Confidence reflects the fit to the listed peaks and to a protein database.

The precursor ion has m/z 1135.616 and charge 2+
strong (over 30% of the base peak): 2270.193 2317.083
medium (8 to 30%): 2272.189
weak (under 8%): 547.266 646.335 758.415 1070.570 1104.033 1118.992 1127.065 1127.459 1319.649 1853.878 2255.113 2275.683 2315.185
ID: GKVASESVSLELPVDIVPDSTK
Probability: 0.60
Peak labels: 547.27: y5, 646.34: y6 +V, 1070.57: y10, 758.42: b8

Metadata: The sample was taken from Homo sapiens. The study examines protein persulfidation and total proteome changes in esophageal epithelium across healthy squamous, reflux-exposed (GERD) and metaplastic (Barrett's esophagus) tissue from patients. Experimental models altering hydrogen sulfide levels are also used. Conditions of this sample: material: esophageal biopsy. Proteolytic enzyme: trypsin. Instrument = timsTOF Pro 2.